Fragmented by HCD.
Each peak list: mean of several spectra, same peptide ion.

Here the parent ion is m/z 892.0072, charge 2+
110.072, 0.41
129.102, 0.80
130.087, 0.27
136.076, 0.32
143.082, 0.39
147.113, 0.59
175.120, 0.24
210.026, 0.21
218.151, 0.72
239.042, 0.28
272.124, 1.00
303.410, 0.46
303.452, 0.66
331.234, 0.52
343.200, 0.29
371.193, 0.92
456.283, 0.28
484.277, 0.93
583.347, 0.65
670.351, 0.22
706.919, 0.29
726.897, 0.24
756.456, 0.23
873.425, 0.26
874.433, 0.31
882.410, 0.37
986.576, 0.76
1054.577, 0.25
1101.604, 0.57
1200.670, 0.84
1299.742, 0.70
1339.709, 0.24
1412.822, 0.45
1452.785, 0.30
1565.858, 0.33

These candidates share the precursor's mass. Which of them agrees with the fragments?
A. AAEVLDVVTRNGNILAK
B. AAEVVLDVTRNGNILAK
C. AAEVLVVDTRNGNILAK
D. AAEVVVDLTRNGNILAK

C, peptide AAEVLVVDTRNGNILAK.

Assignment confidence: confident
Labelled peaks:
129.10 y1-H2O
130.09 y1-NH3
143.08 b2
147.11 y1
218.15 y2
272.12 b3
331.23 y3
343.20 a4
371.19 b4
456.28 a5
484.28 b5
583.35 b6
670.35 b13++
706.92 y13++
726.90 b14++
756.46 y14++
986.58 y9
1101.60 y10
1200.67 y11
1299.74 y12
1339.71 b13
1412.82 y13
1452.79 b14
1565.86 b15